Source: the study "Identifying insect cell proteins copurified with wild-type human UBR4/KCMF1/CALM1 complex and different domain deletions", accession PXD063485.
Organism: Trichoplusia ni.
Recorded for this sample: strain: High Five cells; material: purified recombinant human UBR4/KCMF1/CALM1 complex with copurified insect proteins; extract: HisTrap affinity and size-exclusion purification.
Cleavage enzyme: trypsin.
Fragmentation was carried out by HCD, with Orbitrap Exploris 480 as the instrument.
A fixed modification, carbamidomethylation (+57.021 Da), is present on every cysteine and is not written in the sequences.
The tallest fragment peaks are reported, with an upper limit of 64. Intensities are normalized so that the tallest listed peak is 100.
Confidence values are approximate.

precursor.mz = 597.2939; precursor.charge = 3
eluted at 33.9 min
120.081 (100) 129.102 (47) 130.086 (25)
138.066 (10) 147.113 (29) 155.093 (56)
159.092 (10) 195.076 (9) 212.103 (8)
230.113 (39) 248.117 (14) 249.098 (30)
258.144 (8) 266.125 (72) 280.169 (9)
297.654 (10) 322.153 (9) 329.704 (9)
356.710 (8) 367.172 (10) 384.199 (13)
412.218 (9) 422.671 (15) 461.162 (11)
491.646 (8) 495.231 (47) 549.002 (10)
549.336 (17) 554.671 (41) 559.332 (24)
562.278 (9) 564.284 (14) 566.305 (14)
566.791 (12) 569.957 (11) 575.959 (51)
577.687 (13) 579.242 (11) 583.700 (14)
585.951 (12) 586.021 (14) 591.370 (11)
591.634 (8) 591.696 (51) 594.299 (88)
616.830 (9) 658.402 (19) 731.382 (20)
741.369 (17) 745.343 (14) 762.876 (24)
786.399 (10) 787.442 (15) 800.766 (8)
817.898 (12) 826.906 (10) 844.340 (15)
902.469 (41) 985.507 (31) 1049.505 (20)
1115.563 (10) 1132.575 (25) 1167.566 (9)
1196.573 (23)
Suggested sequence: HQTQVFM[+15.9949]DEVRQQK, probability 99%
Mods: oxidation on M7; Precursor error: +1.2 ppm; Intensity explained: 63%; Backbone bonds with an ion: 11 of 13; Species: Trichoplusia ni; Observed mass: 1788.860 Da
Fragment ions: 147.11 is y1; 559.33 is y4; 280.17 is y4++; 658.40 is y5; 329.70 is y5++; 787.44 is y6; 902.47 is y7; 1049.51 is y8; 1196.57 is y9; 762.88 is y12++; 826.91 is y13++; 266.13 is b2; 367.17 is b3; 495.23 is b4; 248.12 is b4++; 594.30 is b5; 297.65 is b5++; 741.37 is b6; 129.10 is y1-H2O; 130.09 is y1-NH3; 258.14 is y2-NH3; 985.51 is y8-CH4SO; 1132.58 is y9-CH4SO; 817.90 is y13-H2O++; 249.10 is b2-NH3; 566.31 is a5; 575.96 is prec-CH4SO+++; 212.10 is internal QT-H2O; 230.11 is internal QT; 120.08 is immonium F